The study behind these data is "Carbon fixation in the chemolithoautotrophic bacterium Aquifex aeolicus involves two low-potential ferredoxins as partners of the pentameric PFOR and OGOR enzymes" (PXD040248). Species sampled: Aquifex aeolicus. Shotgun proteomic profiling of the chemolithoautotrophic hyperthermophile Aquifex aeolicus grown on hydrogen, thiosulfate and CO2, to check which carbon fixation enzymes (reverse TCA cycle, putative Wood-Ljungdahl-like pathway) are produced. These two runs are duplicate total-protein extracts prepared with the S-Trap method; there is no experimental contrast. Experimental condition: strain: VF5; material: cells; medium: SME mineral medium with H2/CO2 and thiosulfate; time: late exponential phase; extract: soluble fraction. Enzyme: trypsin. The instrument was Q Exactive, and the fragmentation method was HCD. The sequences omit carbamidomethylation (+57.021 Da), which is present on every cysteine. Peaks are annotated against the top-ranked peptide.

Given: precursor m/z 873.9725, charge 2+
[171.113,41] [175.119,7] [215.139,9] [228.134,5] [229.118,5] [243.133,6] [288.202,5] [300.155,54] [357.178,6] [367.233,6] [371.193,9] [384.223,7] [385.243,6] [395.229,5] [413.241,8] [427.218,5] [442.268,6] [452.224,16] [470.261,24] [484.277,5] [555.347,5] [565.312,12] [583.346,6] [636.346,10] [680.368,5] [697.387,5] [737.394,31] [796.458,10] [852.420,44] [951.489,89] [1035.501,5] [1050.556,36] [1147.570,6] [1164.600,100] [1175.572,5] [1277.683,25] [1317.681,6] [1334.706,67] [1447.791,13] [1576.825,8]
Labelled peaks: 175.119 = y1 +R; 452.224 = y3 +NY; 565.312 = y4 +I; 636.346 = y5 +A; 737.394 = y6 +T; 852.420 = y7 +D; 951.489 = y8 +V; 1050.556 = y9 +V; 1164.600 = y10 +N; 1277.683 = y11 +I; 1334.706 = y12 +G; 1447.791 = y13 +L; 1576.825 = y14 +E; 171.113 = b2 +AV; 300.155 = b3 +E; 413.241 = b4 +L; 470.261 = b5 +G; 583.346 = b6 +I; 697.387 = b7 +N; 796.458 = b8 +V; 1147.570 = y10-NH3; 1317.681 = y12-NH3; 395.229 = b4-H2O; 385.243 = a4; 442.268 = a5; 555.347 = a6; 215.139 = internal-EL-CO; 228.134 = internal-IN; 229.118 = internal-VE; 243.133 = internal-EL; 384.223 = internal-GINV
Peptide call: AVELGINVVDTAINYR (0.99)
Mods: none; Monoisotopic mass: 1745.9312 Da; Precursor error: -0.4 ppm; Bond coverage: 13 of 15; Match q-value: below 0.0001; Source protein: NADP-dependent oxidoreductase domain-containing protein (aq_323, O66660); Order not fixed by the main ion series: A1-V2, N14-Y15